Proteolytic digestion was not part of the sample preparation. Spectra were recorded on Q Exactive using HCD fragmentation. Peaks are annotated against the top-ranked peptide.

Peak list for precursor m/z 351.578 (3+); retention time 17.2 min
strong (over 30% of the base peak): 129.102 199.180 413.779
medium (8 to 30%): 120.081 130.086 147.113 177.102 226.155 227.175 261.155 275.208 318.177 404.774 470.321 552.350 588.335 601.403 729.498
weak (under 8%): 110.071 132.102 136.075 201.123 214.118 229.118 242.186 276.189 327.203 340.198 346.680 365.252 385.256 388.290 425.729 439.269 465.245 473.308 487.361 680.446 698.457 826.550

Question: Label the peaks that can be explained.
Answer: {"y7 2+": 413.78, "y1-H2O": 129.10, "a2": 199.18, "y1": 147.11, "y5": 601.40, "y6": 729.50, "int(PK)": 226.16, "y1-NH3": 130.09, "b2": 227.18, "y8 2+": 470.32, "int(PKNVL)": 552.35, "y2": 275.21, "int(PKNV)": 439.27, "y6 2+": 365.25, "int(LK)": 242.19, "int(NV)": 214.12, "y7 3+": 276.19, "int(PKNVLK)": 680.45, "y3": 388.29, "int(PKN)": 340.20, "int(NVL)": 327.20, "y4": 487.36, "y7": 826.55}

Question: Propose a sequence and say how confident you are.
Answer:
  ILPKNVLKK | very high, 99%